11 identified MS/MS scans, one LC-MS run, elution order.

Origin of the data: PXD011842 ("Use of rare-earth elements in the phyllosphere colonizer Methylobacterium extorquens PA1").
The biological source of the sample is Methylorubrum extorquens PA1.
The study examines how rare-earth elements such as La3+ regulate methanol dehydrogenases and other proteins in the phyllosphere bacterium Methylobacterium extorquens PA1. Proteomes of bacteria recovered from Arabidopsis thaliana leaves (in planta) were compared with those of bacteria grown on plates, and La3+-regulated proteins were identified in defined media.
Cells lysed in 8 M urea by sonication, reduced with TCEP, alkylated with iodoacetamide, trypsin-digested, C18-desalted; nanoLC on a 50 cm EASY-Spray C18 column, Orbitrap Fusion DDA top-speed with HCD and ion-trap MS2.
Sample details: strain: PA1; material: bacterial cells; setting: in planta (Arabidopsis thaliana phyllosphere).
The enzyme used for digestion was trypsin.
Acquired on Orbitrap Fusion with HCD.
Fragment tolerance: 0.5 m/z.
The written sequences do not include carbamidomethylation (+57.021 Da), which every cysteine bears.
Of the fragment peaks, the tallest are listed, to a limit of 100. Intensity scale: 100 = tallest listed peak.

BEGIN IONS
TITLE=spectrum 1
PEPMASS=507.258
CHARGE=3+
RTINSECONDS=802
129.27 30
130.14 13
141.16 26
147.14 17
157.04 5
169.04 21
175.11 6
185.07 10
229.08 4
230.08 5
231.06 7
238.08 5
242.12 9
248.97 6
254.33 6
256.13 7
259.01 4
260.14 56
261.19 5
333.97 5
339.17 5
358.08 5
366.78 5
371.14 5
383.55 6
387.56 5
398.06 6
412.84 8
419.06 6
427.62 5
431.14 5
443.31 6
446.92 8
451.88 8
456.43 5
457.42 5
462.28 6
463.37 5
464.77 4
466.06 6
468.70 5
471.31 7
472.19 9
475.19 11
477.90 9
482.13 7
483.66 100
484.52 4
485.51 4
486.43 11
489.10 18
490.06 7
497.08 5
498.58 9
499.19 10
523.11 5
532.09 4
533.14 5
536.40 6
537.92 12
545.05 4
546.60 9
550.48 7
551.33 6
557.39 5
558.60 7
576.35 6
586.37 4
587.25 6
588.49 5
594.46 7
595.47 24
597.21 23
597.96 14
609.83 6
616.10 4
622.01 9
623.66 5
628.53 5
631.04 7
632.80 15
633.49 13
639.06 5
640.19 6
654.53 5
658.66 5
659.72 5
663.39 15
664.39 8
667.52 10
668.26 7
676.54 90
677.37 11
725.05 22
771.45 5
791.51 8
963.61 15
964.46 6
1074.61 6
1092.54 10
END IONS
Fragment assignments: 147.14 = y1 +K | 260.14 = y2 +L | 462.28 = y4 +SD | 576.35 = y5 +N | 663.39 = y6 +S | 791.51 = y7 +K | 446.92 = y8²⁺ +T | 963.61 = y9 +A | 1092.54 = y10 +E | 546.60 = y10²⁺ | 597.21 = y11²⁺ +T | 632.80 = y12²⁺ +A | 676.54 = y13²⁺ +S | 725.05 = y14²⁺ +P | 483.66 = y14³⁺ | 169.04 = b2 +AP | 256.13 = b3 +S | 557.39 = b6 +ATE | 242.12 = y2-H2O | 537.92 = y10-H2O²⁺ | 667.52 = y13-H2O²⁺ | 622.01 = b13-H2O²⁺ | 141.16 = a2 | 664.39 = y6 13C | 964.46 = y9 13C
Possible sequences:
- APSATEATKSNSDLK	0.99
Modifications: none
Calculated mass: 1518.7526 Da
Bond coverage: 13 of 14

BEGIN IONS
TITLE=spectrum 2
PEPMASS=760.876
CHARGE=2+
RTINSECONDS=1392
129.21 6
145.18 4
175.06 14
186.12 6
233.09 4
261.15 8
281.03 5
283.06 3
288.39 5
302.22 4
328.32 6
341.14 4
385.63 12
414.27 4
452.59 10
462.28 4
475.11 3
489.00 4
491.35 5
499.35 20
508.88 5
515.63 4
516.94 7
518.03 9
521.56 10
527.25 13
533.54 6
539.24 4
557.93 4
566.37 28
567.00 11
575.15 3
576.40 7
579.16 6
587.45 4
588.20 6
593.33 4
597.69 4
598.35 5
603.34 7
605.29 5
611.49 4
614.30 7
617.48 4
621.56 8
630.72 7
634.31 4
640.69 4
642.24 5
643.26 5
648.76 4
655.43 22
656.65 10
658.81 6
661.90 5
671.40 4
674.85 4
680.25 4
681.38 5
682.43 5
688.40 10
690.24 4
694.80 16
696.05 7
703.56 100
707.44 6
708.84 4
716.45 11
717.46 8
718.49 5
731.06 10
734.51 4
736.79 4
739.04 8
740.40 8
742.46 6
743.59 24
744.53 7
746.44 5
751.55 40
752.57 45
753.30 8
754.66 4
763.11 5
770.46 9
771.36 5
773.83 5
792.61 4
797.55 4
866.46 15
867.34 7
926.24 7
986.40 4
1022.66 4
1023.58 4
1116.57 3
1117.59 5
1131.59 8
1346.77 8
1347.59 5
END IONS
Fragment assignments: 499.35 = y4 | 655.43 = y5 +R | 770.46 = y6 +D | 385.63 = y6²⁺ | 703.56 = y12²⁺ | 866.46 = b8 | 1346.77 = b12 | 1116.57 = y9-NH3 | 175.06 = a2 or y1 | 771.36 = y6 13C | 867.34 = b8 13C | 1347.59 = b12 13C
Possible sequences:
- DSGKTFDDRPNIR	0.99
Modifications: none
Calculated mass: 1519.7379 Da
Bond coverage: 5 of 12

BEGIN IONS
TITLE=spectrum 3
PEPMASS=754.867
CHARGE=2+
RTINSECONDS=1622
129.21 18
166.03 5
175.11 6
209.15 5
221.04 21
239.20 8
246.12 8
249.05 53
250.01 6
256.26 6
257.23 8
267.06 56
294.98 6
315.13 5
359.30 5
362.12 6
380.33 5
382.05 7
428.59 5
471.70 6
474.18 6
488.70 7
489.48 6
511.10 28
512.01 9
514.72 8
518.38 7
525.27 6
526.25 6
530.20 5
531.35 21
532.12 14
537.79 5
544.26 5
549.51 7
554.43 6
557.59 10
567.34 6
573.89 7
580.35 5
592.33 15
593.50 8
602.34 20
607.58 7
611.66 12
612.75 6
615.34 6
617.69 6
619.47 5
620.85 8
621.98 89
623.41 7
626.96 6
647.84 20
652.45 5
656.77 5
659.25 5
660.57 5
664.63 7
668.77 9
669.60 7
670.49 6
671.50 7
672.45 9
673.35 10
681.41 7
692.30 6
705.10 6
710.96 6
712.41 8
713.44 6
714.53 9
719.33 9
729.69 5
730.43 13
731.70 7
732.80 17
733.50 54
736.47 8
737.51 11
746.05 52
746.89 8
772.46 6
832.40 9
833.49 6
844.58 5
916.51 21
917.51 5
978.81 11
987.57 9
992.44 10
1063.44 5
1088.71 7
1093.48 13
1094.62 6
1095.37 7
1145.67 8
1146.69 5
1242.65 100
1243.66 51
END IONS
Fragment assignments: 246.12 = y2 +RA | 531.35 = y5 +PTS | 602.34 = y6 +A | 730.43 = y7 +Q | 916.51 = y8 +W | 987.57 = y9 +A | 1088.71 = y10 +T | 1145.67 = y11 +G | 1242.65 = y12 +P | 621.98 = y12²⁺ | 267.06 = b2 +EH | 315.13 = y3-H2O | 712.41 = y7-H2O | 249.05 = b2-H2O | 239.20 = a2 | 746.05 = prec-H2O²⁺ | 917.51 = y8 13C | 1146.69 = y11 13C | 1243.66 = y12 13C
Possible sequences:
- EHPGTAWQAPTSRA	0.99
Modifications: none
Calculated mass: 1507.7168 Da
Bond coverage: 9 of 13
Organism: Methylorubrum extorquens

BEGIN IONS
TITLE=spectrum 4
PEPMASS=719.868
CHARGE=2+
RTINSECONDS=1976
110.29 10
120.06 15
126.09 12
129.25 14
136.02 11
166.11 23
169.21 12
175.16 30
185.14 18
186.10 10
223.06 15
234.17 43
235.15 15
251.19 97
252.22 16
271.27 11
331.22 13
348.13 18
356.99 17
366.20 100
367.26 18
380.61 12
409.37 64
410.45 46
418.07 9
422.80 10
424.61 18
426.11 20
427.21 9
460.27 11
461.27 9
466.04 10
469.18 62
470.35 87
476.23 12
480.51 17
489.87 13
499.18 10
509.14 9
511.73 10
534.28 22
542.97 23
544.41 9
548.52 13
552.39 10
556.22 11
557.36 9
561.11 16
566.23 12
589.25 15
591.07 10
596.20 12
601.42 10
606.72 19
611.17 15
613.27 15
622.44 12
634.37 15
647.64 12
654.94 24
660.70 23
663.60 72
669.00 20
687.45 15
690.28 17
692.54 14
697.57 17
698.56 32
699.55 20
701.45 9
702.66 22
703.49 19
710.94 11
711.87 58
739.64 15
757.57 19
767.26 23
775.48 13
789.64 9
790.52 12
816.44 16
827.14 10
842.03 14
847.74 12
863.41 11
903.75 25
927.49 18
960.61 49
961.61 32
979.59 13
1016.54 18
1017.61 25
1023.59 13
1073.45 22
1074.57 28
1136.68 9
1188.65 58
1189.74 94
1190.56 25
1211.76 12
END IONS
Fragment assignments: 175.16 = y1 +R | 331.22 = y3 +GV | 460.27 = y4 +E | 589.25 = y5 +E | 960.61 = y9 | 1073.45 = y10 +I | 1188.65 = y11 +D | 663.60 = y12²⁺ +H | 251.19 = b2 +LH | 366.20 = b3 +D | 979.59 = b9 | 348.13 = b3-H2O | 710.94 = prec-H2O²⁺ | 367.26 = b3 13C | 961.61 = y9 13C
Possible sequences:
- LHDIGNTVEEGVR	0.99
Modifications: none
Calculated mass: 1437.7212 Da
Bond coverage: 8 of 12
Organism: Methylorubrum extorquens

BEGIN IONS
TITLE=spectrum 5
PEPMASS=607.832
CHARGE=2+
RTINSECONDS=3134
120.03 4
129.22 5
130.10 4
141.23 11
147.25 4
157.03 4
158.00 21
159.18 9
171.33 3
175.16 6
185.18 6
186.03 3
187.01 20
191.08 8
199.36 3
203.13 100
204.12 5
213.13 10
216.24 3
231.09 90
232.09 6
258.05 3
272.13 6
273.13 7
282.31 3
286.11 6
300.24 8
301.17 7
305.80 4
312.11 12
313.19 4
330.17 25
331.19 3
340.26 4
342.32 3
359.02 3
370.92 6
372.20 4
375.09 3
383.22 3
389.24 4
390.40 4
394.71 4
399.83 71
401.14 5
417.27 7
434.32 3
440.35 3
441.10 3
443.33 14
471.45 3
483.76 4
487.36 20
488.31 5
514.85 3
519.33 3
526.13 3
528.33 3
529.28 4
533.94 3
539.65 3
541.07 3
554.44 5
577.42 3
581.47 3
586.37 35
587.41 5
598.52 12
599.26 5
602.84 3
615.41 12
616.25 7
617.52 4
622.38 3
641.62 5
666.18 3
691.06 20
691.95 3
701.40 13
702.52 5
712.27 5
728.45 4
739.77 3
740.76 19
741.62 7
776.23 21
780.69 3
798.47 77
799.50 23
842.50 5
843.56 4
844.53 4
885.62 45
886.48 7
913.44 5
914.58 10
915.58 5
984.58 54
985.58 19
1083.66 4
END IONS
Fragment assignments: 175.16 = y1 +R | 487.36 = y5 | 586.37 = y6 +V | 701.40 = y7 +D | 798.47 = y8 +P | 399.83 = y8²⁺ | 885.62 = y9 +S | 443.33 = y9²⁺ | 984.58 = y10 +V | 1083.66 = y11 +V | 231.09 = b2 +MV | 330.17 = b3 +V | 417.27 = b4 +S | 728.45 = b7 +PDV | 842.50 = b9 +GG | 213.13 = b2-H2O | 312.11 = b3-H2O | 203.13 = a2 | 389.24 = a4 | 488.31 = y5 13C | 587.41 = y6 13C | 702.52 = y7 13C | 799.50 = y8 13C | 886.48 = y9 13C | 985.58 = y10 13C
Possible sequences:
- MVVSPDVGGVVR	0.99
Modifications: none
Calculated mass: 1213.6489 Da
Bond coverage: 9 of 11
Organism: Methylorubrum extorquens

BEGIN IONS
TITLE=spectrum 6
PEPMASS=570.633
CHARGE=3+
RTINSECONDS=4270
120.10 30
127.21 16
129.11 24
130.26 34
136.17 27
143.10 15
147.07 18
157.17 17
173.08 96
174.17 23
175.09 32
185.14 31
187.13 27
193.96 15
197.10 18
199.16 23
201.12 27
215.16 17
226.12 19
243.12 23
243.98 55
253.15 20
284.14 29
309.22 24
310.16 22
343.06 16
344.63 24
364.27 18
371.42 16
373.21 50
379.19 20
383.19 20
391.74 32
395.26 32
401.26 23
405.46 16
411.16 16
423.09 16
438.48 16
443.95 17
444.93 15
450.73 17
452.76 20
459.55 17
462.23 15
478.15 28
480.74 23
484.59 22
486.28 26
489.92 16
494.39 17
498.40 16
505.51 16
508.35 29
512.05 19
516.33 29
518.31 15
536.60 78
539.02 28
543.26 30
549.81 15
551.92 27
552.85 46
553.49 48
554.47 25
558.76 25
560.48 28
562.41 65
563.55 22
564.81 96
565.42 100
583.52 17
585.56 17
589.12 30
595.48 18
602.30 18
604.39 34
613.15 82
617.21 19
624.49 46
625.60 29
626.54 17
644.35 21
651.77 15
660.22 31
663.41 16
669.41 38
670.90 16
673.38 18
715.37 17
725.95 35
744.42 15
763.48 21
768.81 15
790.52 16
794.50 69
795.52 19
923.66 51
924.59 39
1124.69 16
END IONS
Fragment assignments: 175.09 = y1 +R | 383.19 = y3 +AH | 553.49 = y5 +GL | 624.49 = y6 +A | 794.50 = y8 +GL | 923.66 = y9 +E | 462.23 = y9²⁺ | 512.05 = y10²⁺ +V | 562.41 = y11²⁺ +T | 613.15 = y12²⁺ +T | 669.41 = y13²⁺ +I | 173.08 = b2 +DG | 243.98 = b3 +A | 373.21 = b4 +E | 486.28 = b5 +I | 226.12 = b3-H2O | 564.81 = prec-H2O³⁺ | 795.52 = y8 13C | 924.59 = y9 13C
Possible sequences:
- DGAEITTVEGLAGLAHR	0.99
Modifications: none
Calculated mass: 1708.8744 Da
Bond coverage: 12 of 16
Organism: Methylorubrum extorquens

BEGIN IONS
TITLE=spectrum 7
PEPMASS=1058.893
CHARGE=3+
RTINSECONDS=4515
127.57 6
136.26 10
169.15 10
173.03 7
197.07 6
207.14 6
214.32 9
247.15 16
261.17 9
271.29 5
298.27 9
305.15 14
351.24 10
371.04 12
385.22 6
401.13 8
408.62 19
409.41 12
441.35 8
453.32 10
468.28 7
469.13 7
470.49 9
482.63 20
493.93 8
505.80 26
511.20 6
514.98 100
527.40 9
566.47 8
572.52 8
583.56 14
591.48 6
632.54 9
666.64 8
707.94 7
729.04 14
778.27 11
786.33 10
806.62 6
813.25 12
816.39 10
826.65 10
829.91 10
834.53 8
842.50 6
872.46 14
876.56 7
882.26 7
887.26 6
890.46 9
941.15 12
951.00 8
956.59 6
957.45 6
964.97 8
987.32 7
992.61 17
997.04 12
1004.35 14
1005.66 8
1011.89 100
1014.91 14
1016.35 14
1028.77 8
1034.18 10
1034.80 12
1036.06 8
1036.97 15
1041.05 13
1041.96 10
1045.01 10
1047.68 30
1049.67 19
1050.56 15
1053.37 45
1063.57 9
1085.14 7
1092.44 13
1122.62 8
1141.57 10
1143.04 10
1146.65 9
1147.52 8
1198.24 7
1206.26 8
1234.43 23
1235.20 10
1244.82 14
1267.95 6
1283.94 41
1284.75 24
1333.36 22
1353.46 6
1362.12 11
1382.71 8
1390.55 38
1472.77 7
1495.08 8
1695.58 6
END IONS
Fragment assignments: 816.39 = y6 | 514.98 = y8²⁺ +PD | 572.52 = y9²⁺ +D | 1063.57 = y21²⁺ | 1092.44 = y22²⁺ +G | 1141.57 = y23²⁺ +V | 1234.43 = y26²⁺ +GGA | 1283.94 = y27²⁺ +V | 1333.36 = y28²⁺ +V | 1362.12 = y29²⁺ +G | 1390.55 = y30²⁺ +G | 1011.89 = y33³⁺ +GPV | 453.32 = b6 | 1049.67 = b14 | 882.26 = b23²⁺ | 1122.62 = b28²⁺ | 666.64 = b18-H2O²⁺ | 992.61 = b13 or y19²⁺ | 1050.56 = b14 13C
Possible sequences:
- AAGPVGGVVGGAVGAATGTVGGVLGVDPDARREER	0.90
Modifications: none
Calculated mass: 3173.6541 Da
Bond coverage: 14 of 34
Organism: Methylorubrum extorquens

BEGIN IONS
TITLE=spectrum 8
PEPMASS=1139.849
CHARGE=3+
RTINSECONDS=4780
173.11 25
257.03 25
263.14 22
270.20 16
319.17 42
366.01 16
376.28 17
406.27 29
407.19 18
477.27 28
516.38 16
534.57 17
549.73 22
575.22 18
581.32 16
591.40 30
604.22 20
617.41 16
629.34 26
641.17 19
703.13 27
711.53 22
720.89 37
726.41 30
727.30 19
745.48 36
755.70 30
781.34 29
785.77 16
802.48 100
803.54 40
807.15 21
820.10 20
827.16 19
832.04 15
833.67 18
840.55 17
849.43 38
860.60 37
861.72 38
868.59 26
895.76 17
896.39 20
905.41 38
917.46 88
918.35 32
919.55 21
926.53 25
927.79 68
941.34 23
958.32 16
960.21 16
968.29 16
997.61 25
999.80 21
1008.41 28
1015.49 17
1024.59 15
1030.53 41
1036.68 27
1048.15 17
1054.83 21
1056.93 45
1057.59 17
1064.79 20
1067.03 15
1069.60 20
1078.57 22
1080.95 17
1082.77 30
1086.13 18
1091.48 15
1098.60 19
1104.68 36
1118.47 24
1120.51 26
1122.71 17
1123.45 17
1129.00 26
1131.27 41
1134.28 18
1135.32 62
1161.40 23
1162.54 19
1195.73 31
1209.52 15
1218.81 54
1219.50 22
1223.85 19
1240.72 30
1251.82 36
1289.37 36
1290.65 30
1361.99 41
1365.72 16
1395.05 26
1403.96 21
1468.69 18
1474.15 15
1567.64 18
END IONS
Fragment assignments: 319.17 = y3 +GSR | 406.27 = y4 +S | 477.27 = y5 +A | 591.40 = y7 +GG | 745.48 = y9 +PG | 802.48 = y10 +G | 917.46 = y11 +D | 1030.53 = y12 +L | 1161.40 = y13 +M | 581.32 = y13²⁺ | 1218.81 = y14 +G | 1289.37 = y15 +A | 861.72 = y19²⁺ | 781.34 = b8 | 868.59 = b9 +S | 997.61 = b10 +E | 1008.41 = b21²⁺ | 1129.00 = b24²⁺ +LAG | 1134.28 = prec-H2O³⁺ | 803.54 = y10 13C | 918.35 = y11 13C | 1162.54 = y13 13C
Possible sequences:
- RSGPPSQASEAGNDLGGDFGDLAGMLDGPGGGASGSR	0.90
Modifications: none
Calculated mass: 3416.5287 Da
Bond coverage: 16 of 36

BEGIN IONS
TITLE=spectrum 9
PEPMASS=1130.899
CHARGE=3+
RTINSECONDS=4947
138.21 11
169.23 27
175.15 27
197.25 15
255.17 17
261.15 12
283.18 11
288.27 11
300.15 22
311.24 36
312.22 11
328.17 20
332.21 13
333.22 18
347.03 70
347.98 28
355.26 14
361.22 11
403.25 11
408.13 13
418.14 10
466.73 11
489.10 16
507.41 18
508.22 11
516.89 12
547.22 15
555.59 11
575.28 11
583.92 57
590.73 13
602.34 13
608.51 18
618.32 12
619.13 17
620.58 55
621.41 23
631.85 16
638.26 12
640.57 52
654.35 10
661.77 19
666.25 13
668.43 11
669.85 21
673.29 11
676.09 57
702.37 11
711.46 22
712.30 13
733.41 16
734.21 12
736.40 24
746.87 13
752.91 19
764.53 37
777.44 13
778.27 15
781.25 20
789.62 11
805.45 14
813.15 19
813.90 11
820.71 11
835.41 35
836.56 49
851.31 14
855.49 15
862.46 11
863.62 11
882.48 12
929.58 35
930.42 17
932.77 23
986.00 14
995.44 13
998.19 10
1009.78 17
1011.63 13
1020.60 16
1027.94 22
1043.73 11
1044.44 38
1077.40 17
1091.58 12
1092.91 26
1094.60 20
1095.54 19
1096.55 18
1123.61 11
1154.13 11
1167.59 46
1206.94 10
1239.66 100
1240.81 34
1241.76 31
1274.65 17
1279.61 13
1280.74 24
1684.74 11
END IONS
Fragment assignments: 175.15 = y1 +R | 347.03 = y3 +TA | 547.22 = y5 +AE | 618.32 = y6 +A | 733.41 = y7 +D | 929.58 = y9 +PV | 1043.73 = y10 +N | 1239.66 = y12 +PV | 620.58 = y12²⁺ | 669.85 = y13²⁺ +V | 507.41 = b5 | 608.51 = b6 +T | 333.22 = b7²⁺ +G | 764.53 = b8 +V | 835.41 = b9 +A | 466.73 = b10²⁺ +P | 583.92 = b12²⁺ +YA | 1279.61 = b13 +L | 640.57 = b13²⁺ | 676.09 = b14²⁺ +A | 711.46 = b15²⁺ +A | 930.42 = y9 13C | 1240.81 = y12 13C
Possible sequences:
- ALNHATGVAPYALAACADLGDVPVNPVDAAETAR	0.99
Modifications: only the fixed ones
Calculated mass: 3389.6674 Da
Bond coverage: 19 of 33

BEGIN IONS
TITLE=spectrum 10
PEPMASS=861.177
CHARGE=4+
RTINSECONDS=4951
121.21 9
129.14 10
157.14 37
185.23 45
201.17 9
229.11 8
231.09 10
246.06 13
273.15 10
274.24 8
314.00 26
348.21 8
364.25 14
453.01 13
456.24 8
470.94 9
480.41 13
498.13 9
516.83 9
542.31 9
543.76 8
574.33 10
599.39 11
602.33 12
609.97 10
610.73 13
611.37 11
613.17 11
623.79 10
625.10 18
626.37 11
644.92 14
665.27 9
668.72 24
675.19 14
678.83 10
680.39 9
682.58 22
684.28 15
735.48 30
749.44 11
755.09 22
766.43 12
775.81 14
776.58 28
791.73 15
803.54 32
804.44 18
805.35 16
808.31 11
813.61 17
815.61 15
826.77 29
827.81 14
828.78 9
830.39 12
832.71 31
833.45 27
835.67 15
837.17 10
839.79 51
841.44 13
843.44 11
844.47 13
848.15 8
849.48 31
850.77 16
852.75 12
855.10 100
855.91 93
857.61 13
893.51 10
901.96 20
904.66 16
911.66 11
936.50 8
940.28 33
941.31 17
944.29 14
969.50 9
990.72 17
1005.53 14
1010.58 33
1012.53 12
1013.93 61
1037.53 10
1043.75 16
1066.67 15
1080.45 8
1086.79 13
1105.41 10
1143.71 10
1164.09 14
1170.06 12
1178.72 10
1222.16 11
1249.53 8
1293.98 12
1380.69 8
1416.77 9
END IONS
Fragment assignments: 735.48 = y7 | 832.71 = y17²⁺ | 911.66 = y19²⁺ +SA | 940.28 = y20²⁺ +G | 1013.93 = y21²⁺ +F | 1222.16 = y25²⁺ | 185.23 = b2 +AL | 613.17 = b6 | 644.92 = b12²⁺ | 1416.77 = b13 +Q | 157.14 = a2 | 456.24 = a5 | 1010.58 = y30³⁺ or b20-H2O²⁺
Possible sequences:
- ALEVAEEKEAM[+15.9949]AQFGSADSGASLGDILGAAFNKK	0.99
Modifications: oxidation on M11
Calculated mass: 3440.6770 Da
Bond coverage: 9 of 33
Organism: Methylorubrum extorquens

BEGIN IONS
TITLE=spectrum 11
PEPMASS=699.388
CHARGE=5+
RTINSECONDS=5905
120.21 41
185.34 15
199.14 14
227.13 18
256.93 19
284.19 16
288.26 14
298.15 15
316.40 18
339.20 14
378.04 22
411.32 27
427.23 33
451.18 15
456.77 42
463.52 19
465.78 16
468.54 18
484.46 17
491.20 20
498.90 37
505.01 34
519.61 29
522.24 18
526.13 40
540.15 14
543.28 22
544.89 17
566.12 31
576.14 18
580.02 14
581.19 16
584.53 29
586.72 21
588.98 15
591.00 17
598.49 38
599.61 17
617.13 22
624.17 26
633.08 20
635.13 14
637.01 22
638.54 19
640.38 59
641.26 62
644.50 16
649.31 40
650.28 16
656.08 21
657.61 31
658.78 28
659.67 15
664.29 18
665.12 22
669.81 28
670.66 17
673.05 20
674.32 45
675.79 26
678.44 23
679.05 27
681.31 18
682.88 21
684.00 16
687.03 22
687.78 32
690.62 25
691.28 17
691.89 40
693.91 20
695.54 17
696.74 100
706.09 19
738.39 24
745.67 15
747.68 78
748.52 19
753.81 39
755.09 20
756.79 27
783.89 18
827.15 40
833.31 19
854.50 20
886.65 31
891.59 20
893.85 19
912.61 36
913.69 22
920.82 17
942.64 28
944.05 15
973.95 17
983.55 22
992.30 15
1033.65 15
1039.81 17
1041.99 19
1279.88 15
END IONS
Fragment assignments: 854.50 = y8 | 484.46 = y9²⁺ +L | 1279.88 = y12 +LQA | 753.81 = y14²⁺ +LI | 827.15 = y15²⁺ +F | 891.59 = y16²⁺ +E | 649.31 = b11²⁺ | 706.09 = b12²⁺ +L | 1041.99 = y19²⁺ or b18-H2O²⁺ | 120.21 = immonium F
Possible sequences:
- HTCTWKGEPVTLTVTEFLILQALAQRPGVVK	0.99
Modifications: only the fixed ones
Calculated mass: 3491.8963 Da
Bond coverage: 8 of 30
Organism: Methylorubrum extorquens